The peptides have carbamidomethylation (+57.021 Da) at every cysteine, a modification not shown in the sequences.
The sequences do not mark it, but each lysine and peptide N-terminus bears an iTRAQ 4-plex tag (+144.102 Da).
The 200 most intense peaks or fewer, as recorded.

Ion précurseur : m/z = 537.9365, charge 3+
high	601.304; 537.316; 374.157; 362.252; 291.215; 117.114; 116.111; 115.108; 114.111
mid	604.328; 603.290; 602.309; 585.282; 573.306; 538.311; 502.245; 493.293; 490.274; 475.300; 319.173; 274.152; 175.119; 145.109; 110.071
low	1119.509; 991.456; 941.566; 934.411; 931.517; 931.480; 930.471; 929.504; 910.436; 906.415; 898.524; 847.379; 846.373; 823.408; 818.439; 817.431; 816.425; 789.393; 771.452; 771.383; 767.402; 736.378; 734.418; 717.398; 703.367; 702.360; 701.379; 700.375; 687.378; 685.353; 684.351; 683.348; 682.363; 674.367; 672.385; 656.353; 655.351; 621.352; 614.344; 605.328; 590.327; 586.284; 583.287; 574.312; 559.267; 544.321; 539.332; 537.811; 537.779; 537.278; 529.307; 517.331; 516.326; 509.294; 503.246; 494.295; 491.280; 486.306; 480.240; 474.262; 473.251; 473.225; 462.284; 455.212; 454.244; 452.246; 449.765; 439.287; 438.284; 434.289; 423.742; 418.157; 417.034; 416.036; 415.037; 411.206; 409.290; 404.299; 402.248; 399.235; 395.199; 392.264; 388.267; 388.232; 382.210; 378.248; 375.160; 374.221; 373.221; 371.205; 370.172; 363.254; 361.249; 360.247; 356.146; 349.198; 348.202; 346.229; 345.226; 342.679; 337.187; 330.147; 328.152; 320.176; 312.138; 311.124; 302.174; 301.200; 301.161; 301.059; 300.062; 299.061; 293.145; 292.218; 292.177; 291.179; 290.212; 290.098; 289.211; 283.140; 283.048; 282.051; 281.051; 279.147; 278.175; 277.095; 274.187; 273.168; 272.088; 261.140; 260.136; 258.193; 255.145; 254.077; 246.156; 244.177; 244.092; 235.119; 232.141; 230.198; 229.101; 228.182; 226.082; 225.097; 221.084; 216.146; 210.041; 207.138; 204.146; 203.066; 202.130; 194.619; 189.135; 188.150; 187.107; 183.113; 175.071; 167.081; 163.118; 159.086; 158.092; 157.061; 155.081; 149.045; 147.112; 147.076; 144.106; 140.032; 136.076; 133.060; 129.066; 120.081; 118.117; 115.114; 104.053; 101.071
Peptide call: EPMTVSSDQMAK
Posterior probability: 0.99
PTMs: only the fixed ones
Chemical formula: C61[13C]6H114N16[15N]2O23S2
Share of listed intensity explained: 41%
Cleavages seen: 11 of 11
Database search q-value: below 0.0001
Organism: Mus musculus
Measured neutral mass: 1610.788 Da
Assignments: 101.071: immonium Q; 104.053: immonium M; 114.111: reporter ion; 115.108: reporter ion; 115.114: reporter ion; 116.111: reporter ion; 117.114: reporter ion; 118.117: reporter ion 13C; 145.109: whole tag; 246.156: a1; 272.088: internal-SSD-H2O; 274.152: b1; 274.187: y1-NH3; 290.098: internal-SSD; 291.215: y1; 292.218: y1 13C; 312.138: internal-PMT-H2O; 330.147: internal-PMT; 345.226: y2-NH3; 362.252: y2; 363.254: y2 13C; 371.205: b2; 418.157: internal-SSDQ; 493.293: y3; 494.295: y3 13C; 502.245: b3; 503.246: b3 13C; 585.282: b4-H2O; 586.284: b4-H2O 13C; 603.290: b4; 604.328: y4-NH3; 605.328: y4-NH3 13C; 621.352: y4; 674.367: a5; 684.351: b5-H2O; 685.353: b5-H2O 13C; 702.360: b5; 703.367: b5 13C; 736.378: y5; 771.383: b6-H2O; 789.393: b6; 823.408: y6; 910.436: y7; 991.456: b8; 1119.509: b9

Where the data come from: The sample was prepared from Mus musculus. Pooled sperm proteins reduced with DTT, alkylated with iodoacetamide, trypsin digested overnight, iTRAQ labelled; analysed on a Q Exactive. The sample: material: sperm; itraq mix: Cmtm4 knockout and wild type. Cleaved with trypsin. Acquired on Q Exactive.